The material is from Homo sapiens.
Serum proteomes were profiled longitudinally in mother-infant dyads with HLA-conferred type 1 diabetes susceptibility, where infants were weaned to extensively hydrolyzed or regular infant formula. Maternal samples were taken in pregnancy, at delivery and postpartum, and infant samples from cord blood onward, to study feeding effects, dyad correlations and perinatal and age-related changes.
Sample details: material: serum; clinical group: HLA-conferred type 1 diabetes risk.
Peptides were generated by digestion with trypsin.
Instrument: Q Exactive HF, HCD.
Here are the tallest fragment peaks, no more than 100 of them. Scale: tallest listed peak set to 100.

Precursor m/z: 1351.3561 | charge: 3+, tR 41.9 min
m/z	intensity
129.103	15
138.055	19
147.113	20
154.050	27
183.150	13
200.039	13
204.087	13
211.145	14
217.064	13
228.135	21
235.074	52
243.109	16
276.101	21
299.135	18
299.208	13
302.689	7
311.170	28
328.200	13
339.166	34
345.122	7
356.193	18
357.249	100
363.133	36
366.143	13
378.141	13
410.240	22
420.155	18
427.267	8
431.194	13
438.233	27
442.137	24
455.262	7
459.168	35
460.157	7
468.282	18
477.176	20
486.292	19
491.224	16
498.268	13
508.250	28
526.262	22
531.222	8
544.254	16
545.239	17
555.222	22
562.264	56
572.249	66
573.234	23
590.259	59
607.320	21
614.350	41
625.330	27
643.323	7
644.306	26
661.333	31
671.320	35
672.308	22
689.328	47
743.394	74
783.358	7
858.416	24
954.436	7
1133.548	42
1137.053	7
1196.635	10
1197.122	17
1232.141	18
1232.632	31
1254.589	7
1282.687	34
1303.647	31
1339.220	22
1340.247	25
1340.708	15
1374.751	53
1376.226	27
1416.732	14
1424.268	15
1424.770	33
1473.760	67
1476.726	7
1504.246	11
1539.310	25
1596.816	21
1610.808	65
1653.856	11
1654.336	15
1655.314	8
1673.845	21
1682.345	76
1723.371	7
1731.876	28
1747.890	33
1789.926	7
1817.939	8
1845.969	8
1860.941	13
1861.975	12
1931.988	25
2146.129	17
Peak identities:
147.113  y1 +K
357.249  y3 +PL
486.292  y4 +E
614.350  y6 +GA
743.394  y7 +E
858.416  y8 +D
1133.548  y10 +FQ
1232.632  y11 +V
1303.647  y12 +A
1416.732  y13 +L
1473.760  y14 +G
1610.808  y15 +H
1747.890  y16 +H
1860.941  y17 +L
1931.988  y18 +A
2146.129  y20 +TI
1196.635  y22(2+) +FV
1232.141  y23(2+) +A
1282.687  y24(2+) +T
1339.220  y25(2+) +L
1374.751  y26(2+) +A
1424.268  y27(2+) +V
1539.310  y29(2+) +ET
1596.816  y30(2+) +D
1653.856  y31(2+) +N
1682.345  y32(2+) +G
1731.876  y33(2+) +V
235.074  b2 +SM(ox)
363.133  b3 +Q
420.155  b4 +G
477.176  b5 +G
590.259  b6 +L
689.328  b7 +V
1655.314  b32(2+)
129.103  y1-H2O
468.282  y4-H2O
643.323  y12-H2O(2+)
1673.845  y32-NH3(2+)
1723.371  y33-NH3(2+)
217.064  b2-H2O
299.135  b3-CH4SO
345.122  b3-H2O
459.168  b5-H2O
460.157  b5-NH3
526.262  b6-CH4SO
572.249  b6-H2O
573.234  b6-NH3
625.330  b7-CH4SO
671.320  b7-H2O
672.308  b7-NH3
562.264  a6
661.333  a7
183.150  internal PL-CO
211.145  internal PL
228.135  internal GGL
243.109  internal QGG
276.101  internal M(ox)Q
356.193  internal QGGL
1424.770  y27(2+) 13C
Proposed sequence: SM(ox)QGGLVGNDETVALTAFVTIALHHGLAVFQDEGAEPLK
Certainty: firm
Other candidates: -
PTMs: oxidation on M2; Molecular formula: C179H283N47O58S; Mass error: +2.6 ppm; Bonds covered: 31 of 38; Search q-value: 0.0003; Observed mass: 4051.046 Da